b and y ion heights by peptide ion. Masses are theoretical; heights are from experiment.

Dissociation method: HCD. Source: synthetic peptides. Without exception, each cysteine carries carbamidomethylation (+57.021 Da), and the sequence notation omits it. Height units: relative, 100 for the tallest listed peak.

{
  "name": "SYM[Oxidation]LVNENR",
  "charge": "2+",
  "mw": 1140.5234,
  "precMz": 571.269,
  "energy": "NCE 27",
  "mz": [175.119, 251.103, 289.162, 398.138, 418.204, 446.221, 511.222, 527.753, 532.247, 610.291, 631.316, 744.400, 891.435],
  "intensity": [5, 23, 15, 45, 13, 48, 22, 9, 97, 8, 94, 100, 71],
  "ann": ["y1", "b2", "y2", "b3", "y3", "y7 2+", "b4", "y8 2+", "y4", "b5", "y5", "y6", "y7"]
}

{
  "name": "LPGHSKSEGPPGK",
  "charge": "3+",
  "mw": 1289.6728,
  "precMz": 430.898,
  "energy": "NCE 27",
  "mz": [147.113, 204.134, 211.144, 301.187, 336.172, 398.240, 443.735, 455.261, 495.754, 512.265, 540.775, 572.791, 584.304, 589.302, 671.336, 799.431, 886.463],
  "intensity": [2, 2, 3, 4, 1, 5, 3, 9, 1, 13, 32, 2, 2, 100, 7, 2, 5],
  "ann": ["y1", "y2", "b2", "y3", "y7 2+", "y4", "y9 2+", "y5", "b10 2+", "y10 2+", "y11 2+", "b12 2+", "y6", "y12 2+", "y7", "y8", "y9"]
}

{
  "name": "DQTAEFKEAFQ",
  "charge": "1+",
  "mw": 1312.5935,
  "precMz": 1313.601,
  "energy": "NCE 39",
  "mz": [147.076, 244.093, 294.145, 345.140, 365.182, 416.178, 545.220, 622.320, 692.289, 769.388, 949.426, 1020.463],
  "intensity": [16, 100, 14, 51, 2, 17, 17, 8, 2, 1, 9, 2],
  "ann": ["y1", "b2", "y2", "b3", "y3", "b4", "b5", "y5", "b6", "y6", "b8", "b9"]
}

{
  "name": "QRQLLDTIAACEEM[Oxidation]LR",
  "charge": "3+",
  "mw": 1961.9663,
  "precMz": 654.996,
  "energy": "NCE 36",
  "mz": [175.119, 285.167, 288.203, 413.226, 427.181, 428.238, 526.310, 564.281, 639.394, 693.324, 754.421, 853.354, 855.468, 924.391, 968.552, 995.428, 1039.589, 1110.627],
  "intensity": [26, 4, 21, 7, 7, 20, 30, 23, 27, 21, 79, 40, 100, 38, 16, 38, 14, 5],
  "ann": ["y1", "b2", "y2", "b3", "y6 2+", "b7 2+", "b4", "y4", "b5", "y5", "b6", "y6", "b7", "y7", "b8", "y8", "b9", "b10"]
}

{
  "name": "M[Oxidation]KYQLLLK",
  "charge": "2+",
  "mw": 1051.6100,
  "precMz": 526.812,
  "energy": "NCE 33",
  "mz": [147.113, 260.197, 276.138, 340.675, 373.281, 439.201, 453.295, 486.365, 567.260, 614.424, 680.344, 777.487, 793.428, 905.582, 906.512],
  "intensity": [85, 59, 25, 7, 20, 14, 11, 16, 11, 27, 32, 100, 28, 11, 10],
  "ann": ["y1", "y2", "b2", "b5 2+", "y3", "b3", "y7 2+", "y4", "b4", "y5", "b5", "y6", "b6", "y7", "b7"]
}

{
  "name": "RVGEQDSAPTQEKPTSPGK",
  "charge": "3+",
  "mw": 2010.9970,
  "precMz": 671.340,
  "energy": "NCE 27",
  "mz": [147.113, 204.134, 256.177, 301.187, 343.167, 357.711, 386.683, 388.219, 422.201, 442.241, 470.728, 486.261, 489.267, 521.252, 536.785, 570.299, 585.312, 586.320, 620.830, 649.802, 664.346, 685.326, 714.414, 762.376, 772.358, 785.889, 812.900, 843.396, 856.416, 928.455, 933.453, 971.516, 1041.496, 1072.563, 1169.616, 1298.597],
  "intensity": [6, 3, 3, 33, 2, 7, 6, 6, 3, 5, 2, 7, 2, 3, 2, 4, 83, 59, 6, 6, 23, 22, 12, 2, 15, 3, 3, 100, 18, 2, 7, 8, 6, 7, 25, 14],
  "ann": ["y1", "y2", "b2", "y3", "b6 2+", "y7 2+", "b7 2+", "y4", "b8 2+", "b4", "b9 2+", "y9 2+", "y5", "b10 2+", "y10 2+", "b5", "y11 2+", "y6", "y12 2+", "b12 2+", "y13 2+", "b6", "y7", "b14 2+", "b7", "y15 2+", "b15 2+", "b8", "b16 2+", "y18 2+", "b18 2+", "y9", "b10", "y10", "y11", "b12"]
}

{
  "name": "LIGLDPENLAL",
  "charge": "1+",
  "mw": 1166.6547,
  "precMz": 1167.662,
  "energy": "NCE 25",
  "mz": [227.175, 284.197, 397.281, 430.266, 512.308, 609.361, 656.361, 738.403, 771.388, 852.446, 884.472, 941.494, 965.530, 1036.567, 1054.578],
  "intensity": [3, 2, 1, 2, 13, 1, 100, 14, 13, 33, 2, 17, 69, 44, 3],
  "ann": ["b2", "b3", "b4", "y4", "b5", "b6", "y6", "b7", "y7", "b8", "y8", "y9", "b9", "b10", "y10"]
}